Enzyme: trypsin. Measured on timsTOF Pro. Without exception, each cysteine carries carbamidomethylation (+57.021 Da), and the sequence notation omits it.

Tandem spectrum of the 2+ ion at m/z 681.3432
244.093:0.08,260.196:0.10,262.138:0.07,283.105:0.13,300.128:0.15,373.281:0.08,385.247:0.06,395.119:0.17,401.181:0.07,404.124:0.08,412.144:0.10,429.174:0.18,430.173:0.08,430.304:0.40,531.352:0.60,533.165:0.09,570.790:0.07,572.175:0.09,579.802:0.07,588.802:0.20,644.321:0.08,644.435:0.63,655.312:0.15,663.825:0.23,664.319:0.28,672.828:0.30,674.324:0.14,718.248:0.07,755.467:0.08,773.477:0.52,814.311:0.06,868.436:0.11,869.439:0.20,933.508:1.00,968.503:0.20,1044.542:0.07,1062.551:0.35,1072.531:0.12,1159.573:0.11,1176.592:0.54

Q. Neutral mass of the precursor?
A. The expression (m/z − 1.00728) × 2 evaluates to 1360.672 Da.

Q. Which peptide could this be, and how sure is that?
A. GQNECELTGLIK
Est. probability: 0.99
Competing matches: none found

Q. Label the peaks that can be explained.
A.
internal-NE	244.093
y2	260.196
b3-NH3	283.105
b3	300.128
y3	373.281
internal-LTGL	385.247
a4	401.181
internal-NEC	404.124
b4-NH3	412.144
b4	429.174
y4	430.304
y5	531.352
internal-NECE	533.165
b5-NH3	572.175
y10-H2O++	579.802
y10++	588.802
y11-NH3++	644.321
y6	644.435
p-NH3++	672.828
b6	718.248
y7-H2O	755.467
y7	773.477
b7-NH3	814.311
y8	933.508
y9-H2O	1044.542
y9	1062.551
y10-NH3	1159.573
y10	1176.592